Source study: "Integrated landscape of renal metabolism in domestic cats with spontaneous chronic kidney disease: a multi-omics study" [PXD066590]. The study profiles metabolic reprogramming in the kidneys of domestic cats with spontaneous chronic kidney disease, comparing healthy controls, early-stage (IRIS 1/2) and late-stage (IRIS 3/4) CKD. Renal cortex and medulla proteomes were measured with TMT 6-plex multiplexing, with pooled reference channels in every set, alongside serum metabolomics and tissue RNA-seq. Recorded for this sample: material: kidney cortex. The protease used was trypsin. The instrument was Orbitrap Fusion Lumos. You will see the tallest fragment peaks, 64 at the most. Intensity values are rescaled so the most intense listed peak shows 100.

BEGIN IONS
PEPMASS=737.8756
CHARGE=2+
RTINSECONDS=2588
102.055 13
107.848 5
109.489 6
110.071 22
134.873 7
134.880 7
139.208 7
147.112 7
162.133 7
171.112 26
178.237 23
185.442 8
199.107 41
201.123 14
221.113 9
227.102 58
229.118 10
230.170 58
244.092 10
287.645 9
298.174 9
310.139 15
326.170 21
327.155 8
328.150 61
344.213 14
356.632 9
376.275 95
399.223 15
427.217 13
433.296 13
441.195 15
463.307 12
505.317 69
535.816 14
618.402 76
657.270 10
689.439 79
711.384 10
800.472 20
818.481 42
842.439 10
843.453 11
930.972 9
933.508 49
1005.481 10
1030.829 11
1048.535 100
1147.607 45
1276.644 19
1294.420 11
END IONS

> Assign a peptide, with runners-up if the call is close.
TPEVDDEALEK[TMT6plex] - 99%

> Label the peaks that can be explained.
imm E 102.055; a2 171.112; b2 199.107; int(EV-CO) 201.123; int(PE) 227.102; int(EV) 229.118; cleaved tag 230.170; b3-H2O 310.139; int(PEV) 326.170; b3 328.150; y1 376.275; a4 399.223; b4 427.217; int(PEVD) 441.195; y2 505.317; y3 618.402; b6 657.270; y4 689.439; y5-H2O 800.472; y5 818.481; y6 933.508; y7 1048.535; y8 1147.607; y9 1276.644

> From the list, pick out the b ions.
b2, b3, b4 and b6.

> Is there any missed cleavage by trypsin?
No missed cleavages.